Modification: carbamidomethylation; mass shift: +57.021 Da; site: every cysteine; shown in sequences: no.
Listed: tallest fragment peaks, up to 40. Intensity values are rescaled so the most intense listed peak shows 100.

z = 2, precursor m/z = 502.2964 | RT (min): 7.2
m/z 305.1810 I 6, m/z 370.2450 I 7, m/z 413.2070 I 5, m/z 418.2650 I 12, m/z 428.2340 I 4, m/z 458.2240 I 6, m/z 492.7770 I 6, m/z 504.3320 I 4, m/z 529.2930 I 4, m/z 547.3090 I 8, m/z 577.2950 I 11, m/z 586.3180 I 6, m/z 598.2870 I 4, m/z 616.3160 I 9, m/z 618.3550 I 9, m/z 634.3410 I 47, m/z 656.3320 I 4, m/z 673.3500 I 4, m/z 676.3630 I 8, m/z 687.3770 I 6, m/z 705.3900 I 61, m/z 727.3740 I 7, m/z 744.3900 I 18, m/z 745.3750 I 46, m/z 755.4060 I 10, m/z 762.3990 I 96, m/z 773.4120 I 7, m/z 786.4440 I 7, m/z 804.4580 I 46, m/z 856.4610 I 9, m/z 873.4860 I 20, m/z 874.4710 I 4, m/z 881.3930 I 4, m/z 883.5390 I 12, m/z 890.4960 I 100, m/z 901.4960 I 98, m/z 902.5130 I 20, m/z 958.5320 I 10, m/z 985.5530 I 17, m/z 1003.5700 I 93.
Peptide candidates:
1. IKQSELSAK, probability 0.90
Modifications: none; Intensity explained: 43%; Source protein: Apolipoprotein C-I (APOC1, P02654); Location: 55-63; Species: Homo sapiens; Order taken from the database: A8-K9
Marked peaks:
890.4960  y8
762.3990  y7
634.3410  y6
745.3750  y7-NH3
744.3900  y7-H2O
418.2650  y4
547.3090  y5
786.4440  b7
370.2450  b3
458.2240  internal QSEL
586.3180  b5
305.1810  y3
529.2930  y5-H2O
Likely co-fragmented peptide: TPVSDRVTK (2+), giving y5 618.3550, b6 656.3320, y6 705.3900, b7 755.4060, y7 804.4580

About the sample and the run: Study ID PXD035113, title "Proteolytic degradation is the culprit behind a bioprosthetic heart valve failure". The sample was obtained from Homo sapiens. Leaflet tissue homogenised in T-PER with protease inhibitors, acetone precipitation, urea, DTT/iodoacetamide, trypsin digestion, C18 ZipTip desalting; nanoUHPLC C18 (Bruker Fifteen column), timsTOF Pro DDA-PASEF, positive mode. Digestion: trypsin.